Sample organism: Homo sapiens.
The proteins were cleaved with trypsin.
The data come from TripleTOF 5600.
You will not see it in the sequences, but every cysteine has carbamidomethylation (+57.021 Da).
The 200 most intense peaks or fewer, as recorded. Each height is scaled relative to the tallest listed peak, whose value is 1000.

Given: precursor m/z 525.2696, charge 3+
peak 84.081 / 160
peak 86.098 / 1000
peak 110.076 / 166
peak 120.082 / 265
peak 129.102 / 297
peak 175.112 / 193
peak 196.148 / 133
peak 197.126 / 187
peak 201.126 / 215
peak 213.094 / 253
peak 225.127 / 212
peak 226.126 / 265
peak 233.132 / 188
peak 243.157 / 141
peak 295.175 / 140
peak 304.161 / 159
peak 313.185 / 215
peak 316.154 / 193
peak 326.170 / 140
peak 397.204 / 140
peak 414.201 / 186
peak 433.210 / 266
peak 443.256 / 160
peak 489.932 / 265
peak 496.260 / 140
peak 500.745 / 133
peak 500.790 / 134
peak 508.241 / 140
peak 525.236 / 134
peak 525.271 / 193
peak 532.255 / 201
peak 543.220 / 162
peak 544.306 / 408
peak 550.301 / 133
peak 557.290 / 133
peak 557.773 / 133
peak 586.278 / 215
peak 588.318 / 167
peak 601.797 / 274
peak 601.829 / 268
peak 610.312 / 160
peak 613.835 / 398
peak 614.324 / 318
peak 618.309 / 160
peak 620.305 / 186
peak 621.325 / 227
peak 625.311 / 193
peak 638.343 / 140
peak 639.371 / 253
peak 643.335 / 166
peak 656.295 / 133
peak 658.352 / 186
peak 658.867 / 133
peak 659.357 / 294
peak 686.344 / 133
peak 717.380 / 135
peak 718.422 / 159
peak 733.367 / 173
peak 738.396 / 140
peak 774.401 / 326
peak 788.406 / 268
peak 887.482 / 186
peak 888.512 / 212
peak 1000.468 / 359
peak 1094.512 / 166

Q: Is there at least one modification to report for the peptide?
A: No modification to report.

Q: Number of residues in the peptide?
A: The peptide has 13 residues.

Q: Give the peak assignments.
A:
- Imm-L/I, 86.098
- y9++, 544.306
- y6, 774.401
- y10++, 601.829
- y3, 433.210
- precursor+++, 525.271
- y11++, 658.352
- y7, 887.482
- y5-NH3, 643.335
- Imm-K-NH3, 84.081
- y2, 304.161
- y8++, 500.790

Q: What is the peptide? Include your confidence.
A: EEIDSILNKVEER (0.99)